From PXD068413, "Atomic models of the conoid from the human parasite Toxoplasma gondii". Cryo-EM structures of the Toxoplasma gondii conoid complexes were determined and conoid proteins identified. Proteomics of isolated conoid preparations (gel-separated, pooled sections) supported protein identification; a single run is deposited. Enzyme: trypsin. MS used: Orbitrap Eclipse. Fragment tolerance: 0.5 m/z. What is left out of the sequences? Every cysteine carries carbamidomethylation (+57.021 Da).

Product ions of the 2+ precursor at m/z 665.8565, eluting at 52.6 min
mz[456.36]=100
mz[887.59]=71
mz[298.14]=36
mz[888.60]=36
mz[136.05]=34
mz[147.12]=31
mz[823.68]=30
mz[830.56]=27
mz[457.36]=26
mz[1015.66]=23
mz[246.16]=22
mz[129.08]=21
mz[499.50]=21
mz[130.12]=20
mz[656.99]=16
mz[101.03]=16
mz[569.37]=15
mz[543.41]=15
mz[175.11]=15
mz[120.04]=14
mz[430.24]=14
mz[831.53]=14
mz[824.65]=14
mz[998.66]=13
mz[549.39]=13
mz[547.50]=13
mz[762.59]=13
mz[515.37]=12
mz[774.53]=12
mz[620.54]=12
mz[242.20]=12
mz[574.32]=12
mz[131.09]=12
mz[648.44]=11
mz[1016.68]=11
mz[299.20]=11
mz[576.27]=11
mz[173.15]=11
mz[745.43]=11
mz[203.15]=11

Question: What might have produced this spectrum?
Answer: DSLQGNM(ox)IPIVK, 0.99

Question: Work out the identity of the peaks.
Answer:
y1-18	129.08
y1	147.12
a2	175.11
b2	203.15
y2	246.16
b3-18	298.14
y4	456.36
y4 iso1	457.36
y5	569.37
parent-18(2+)	656.99
b7-17	745.43
y7	830.56
y7 iso1	831.53
y8	887.59
y8 iso1	888.60
y9-17	998.66
y9	1015.66
y9 iso1	1016.68

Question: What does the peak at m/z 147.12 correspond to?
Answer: m/z 147.12 corresponds to y1, i.e. the last residue (K), charge 1+.